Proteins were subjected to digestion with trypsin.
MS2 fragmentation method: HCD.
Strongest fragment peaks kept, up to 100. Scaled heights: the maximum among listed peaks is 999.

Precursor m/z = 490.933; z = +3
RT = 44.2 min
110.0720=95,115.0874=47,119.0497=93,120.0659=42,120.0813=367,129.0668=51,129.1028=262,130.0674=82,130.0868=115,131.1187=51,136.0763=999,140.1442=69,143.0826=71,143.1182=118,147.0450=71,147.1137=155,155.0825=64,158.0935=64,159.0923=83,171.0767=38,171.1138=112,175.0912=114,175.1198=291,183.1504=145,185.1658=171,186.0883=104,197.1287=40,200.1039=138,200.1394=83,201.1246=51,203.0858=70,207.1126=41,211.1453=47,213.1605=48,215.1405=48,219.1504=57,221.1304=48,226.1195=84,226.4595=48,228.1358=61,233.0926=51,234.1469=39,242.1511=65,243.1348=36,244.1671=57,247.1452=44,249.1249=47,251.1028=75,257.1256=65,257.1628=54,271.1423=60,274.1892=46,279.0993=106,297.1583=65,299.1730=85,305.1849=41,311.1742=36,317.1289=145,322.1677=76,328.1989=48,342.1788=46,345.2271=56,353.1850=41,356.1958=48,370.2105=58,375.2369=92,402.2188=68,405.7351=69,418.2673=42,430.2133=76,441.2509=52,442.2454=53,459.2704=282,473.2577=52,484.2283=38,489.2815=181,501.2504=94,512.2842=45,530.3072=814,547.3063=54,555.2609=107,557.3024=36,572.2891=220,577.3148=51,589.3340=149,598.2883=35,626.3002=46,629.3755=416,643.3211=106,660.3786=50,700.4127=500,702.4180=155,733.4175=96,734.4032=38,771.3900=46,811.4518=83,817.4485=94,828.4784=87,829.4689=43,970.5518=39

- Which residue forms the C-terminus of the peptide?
  It is arginine (R).

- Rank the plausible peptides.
  MANIAAAQAVANAVR
Certainty: 99%
Close rivals: none in contention

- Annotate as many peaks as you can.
  175.1198 y1 | 274.1892 y2 | 345.2271 y3 | 459.2704 y4 | 530.3072 y5 | 629.3755 y6 | 700.4127 y7 | 828.4784 y8 | 970.5518 y10 | 203.0858 b2 | 317.1289 b3 | 430.2133 b4 | 501.2504 b5 | 572.2891 b6 | 643.3211 b7 | 771.3900 b8 | 158.0935 y1-NH3 | 257.1628 y2-NH3 | 328.1989 y3-NH3 | 442.2454 y4-NH3 | 811.4518 y8-NH3 | 484.2283 b5-NH3 | 555.2609 b6-NH3 | 626.3002 b7-NH3 | 175.0912 a2 | 402.2188 a4 | 473.2577 a5 | 242.1511 int. AVA | 257.1256 int. ANA | 271.1423 int. AAQ | 299.1730 int. ANI | 342.1788 int. AAAQ | 356.1958 int. AVAN | 370.2105 int. ANIA

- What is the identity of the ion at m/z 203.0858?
  The m/z 203.0858 peak is b2, meaning the first 2 residues (MA), charge 1+.

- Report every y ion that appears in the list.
  y1, y2, y3, y4, y5, y6, y7, y8 and y10.

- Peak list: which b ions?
  b2, b3, b4, b5, b6, b7 and b8.

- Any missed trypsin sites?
  It has none.